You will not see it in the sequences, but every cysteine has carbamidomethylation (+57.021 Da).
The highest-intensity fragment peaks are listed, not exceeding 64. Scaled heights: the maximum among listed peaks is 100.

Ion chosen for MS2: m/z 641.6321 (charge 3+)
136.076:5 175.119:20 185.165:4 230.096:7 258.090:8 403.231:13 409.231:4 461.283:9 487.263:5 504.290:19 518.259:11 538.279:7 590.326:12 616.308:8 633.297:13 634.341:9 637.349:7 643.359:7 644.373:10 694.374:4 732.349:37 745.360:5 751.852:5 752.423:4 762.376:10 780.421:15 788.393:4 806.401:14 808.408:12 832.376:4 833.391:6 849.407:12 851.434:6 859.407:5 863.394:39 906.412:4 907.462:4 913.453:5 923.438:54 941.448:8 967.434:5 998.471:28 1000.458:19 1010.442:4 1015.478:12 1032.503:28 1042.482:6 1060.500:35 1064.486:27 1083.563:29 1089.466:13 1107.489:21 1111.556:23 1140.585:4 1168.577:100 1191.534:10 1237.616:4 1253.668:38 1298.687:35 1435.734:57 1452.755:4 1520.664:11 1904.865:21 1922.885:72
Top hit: RSFFVGNDHMVDDVER
Confidence: 99%
PTMs: none; Chemical formula: C82H123N25O27S; Monoisotopic mass: 1921.8741 Da; Share of listed intensity explained: 39%; Backbone bonds with an ion: 10 of 15; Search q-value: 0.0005; Protein match: Fructose-1,6-bisphosphatase class 1 (fbp, A0A7H8UAK5)
Ion assignments: 175.119: y1; 403.231: y3; 518.259: y4; 538.279: b4; 637.349: b5; 694.374: b6; 732.349: y6; 780.421: a7; 808.408: b7; 863.394: y7; 906.412: b8-NH3; 923.438: b8; 1000.458: y8; 1032.503: a9; 1042.482: b9-H2O; 1060.500: b9; 1191.534: b10; 1520.664: b13; 1922.885: precursor

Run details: The sample is from Enterobacter cloacae. Sample details: strain: ATCC 23355; material: cell lysate; extract: streptavidin enrichment of click-labelled proteins. The proteins were cleaved with trypsin. Instrument used: Q Exactive Plus. Fragment m/z values are singly charged equivalents where a charge could be assigned, and as recorded otherwise.